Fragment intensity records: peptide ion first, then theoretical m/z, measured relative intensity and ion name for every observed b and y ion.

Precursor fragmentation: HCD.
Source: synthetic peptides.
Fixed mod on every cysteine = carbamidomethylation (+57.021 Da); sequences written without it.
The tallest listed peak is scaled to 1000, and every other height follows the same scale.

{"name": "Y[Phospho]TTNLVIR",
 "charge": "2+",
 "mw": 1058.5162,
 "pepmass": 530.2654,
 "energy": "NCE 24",
 "mz": [175.119, 288.203, 345.085, 358.227, 387.271, 408.751, 446.132, 500.355, 560.175, 614.398, 673.259, 715.446, 772.328, 816.494, 885.412],
 "rel": [500, 700, 290, 60, 760, 40, 90, 310, 100, 410, 290, 1000, 120, 90, 60],
 "ann": ["y1", "y2", "b2", "y6^2+", "y3", "y7^2+", "b3", "y4", "b4", "y5", "b5", "y6", "b6", "y7", "b7"]}

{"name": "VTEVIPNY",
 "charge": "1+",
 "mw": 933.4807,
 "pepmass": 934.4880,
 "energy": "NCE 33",
 "mz": [182.081, 201.123, 296.124, 330.166, 393.177, 429.234, 506.261, 542.318],
 "rel": [10, 150, 230, 820, 1000, 510, 80, 40],
 "ann": ["y1", "b2", "y2", "b3", "y3", "b4", "y4", "b5"]}

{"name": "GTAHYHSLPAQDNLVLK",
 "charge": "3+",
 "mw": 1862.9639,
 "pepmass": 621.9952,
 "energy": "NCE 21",
 "mz": [377.667, 434.209, 482.735, 499.287, 518.254, 582.283, 829.478, 867.411, 997.568],
 "rel": [77, 346, 38, 1000, 77, 38, 38, 269, 269],
 "ann": ["b7^2+", "b8^2+", "b9^2+", "y9^2+", "b10^2+", "b11^2+", "y7", "b8", "y9"]}

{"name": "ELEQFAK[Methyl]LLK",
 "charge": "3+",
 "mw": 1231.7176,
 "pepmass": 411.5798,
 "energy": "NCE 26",
 "mz": [147.113, 243.134, 258.199, 260.197, 293.718, 367.252, 431.281, 495.803, 515.392, 552.345, 586.429, 733.497],
 "rel": [320, 30, 130, 40, 380, 840, 440, 1000, 50, 100, 230, 300],
 "ann": ["y1", "b2", "y4^2+", "y2", "y5^2+", "y6^2+", "y7^2+", "y8^2+", "y4", "y9^2+", "y5", "y6"]}

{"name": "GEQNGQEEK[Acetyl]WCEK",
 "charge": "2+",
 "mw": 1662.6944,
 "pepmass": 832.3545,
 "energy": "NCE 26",
 "mz": [147.113, 187.071, 276.155, 315.130, 429.173, 436.186, 486.194, 622.265, 675.293, 739.322, 792.371, 921.413, 1050.456, 1178.515, 1235.536, 1349.579],
 "rel": [80, 260, 110, 340, 90, 1000, 60, 870, 100, 450, 520, 620, 780, 180, 660, 530],
 "ann": ["y1", "b2", "y2", "b3", "b4", "y3", "b5", "y4", "y10^2+", "y11^2+", "y5", "y6", "y7", "y8", "y9", "y10"]}

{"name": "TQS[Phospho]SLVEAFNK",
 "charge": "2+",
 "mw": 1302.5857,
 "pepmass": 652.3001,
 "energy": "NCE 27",
 "mz": [147.113, 230.114, 261.156, 397.112, 408.224, 479.261, 597.228, 601.776, 608.304, 696.296, 707.372, 820.456, 896.376, 907.488, 1074.487],
 "rel": [150, 860, 290, 140, 280, 440, 70, 80, 710, 40, 720, 280, 50, 460, 1000],
 "ann": ["y1", "b2", "y2", "b3", "y3", "y4", "b5", "y10^2+", "y5", "b6", "y6", "y7", "b8", "y8", "y9"]}

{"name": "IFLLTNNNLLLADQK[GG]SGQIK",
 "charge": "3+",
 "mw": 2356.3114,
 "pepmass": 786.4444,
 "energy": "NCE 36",
 "mz": [147.113, 260.197, 261.160, 374.244, 388.255, 445.277, 451.756, 487.328, 509.270, 532.309, 544.788, 588.376, 771.436, 774.447, 816.461, 885.479, 902.505, 930.504, 1017.532, 1043.588, 1088.569, 1201.654, 1314.738, 1427.822, 1541.865],
 "rel": [70, 80, 1000, 260, 10, 150, 20, 20, 20, 360, 20, 10, 20, 190, 20, 150, 180, 60, 270, 30, 530, 450, 260, 70, 40],
 "ann": ["y1", "y2", "b2", "b3", "y3", "y4", "y7^2+", "b4", "y8^2+", "y5", "y9^2+", "b5", "y13^2+", "y6", "b7", "y15^2+", "y7", "b8", "y8", "b9", "y9", "y10", "y11", "y12", "y13"]}

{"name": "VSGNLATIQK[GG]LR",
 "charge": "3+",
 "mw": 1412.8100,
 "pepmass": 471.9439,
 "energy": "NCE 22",
 "mz": [175.119, 187.108, 288.203, 329.703, 358.172, 386.245, 436.769, 471.256, 472.288, 528.830, 530.341, 542.293, 585.851, 614.362, 643.341, 657.878, 658.399, 771.484, 872.531, 884.484, 943.568, 1056.652],
 "rel": [70, 180, 130, 40, 20, 100, 80, 100, 390, 50, 230, 60, 30, 420, 80, 920, 1000, 150, 290, 10, 140, 10],
 "ann": ["y1", "b2", "y2", "y4^2+", "b4", "y5^2+", "y6^2+", "b5", "y7^2+", "y8^2+", "y3", "b6", "y9^2+", "y10^2+", "b7", "y11^2+", "y4", "y5", "y6", "b9", "y7", "y8"]}

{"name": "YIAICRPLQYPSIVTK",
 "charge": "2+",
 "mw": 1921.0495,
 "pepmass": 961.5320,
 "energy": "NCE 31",
 "mz": [147.113, 248.160, 277.155, 347.229, 348.192, 644.398, 787.940, 807.461, 823.458, 874.460, 1115.603, 1278.666, 1462.751, 1575.835, 1674.904],
 "rel": [750, 1000, 500, 417, 417, 250, 167, 167, 167, 167, 750, 667, 250, 333, 250],
 "ann": ["y1", "y2", "b2", "y3", "b3", "y6", "y13^2+", "y7", "y14^2+", "b7", "b9", "b10", "b12", "b13", "b14"]}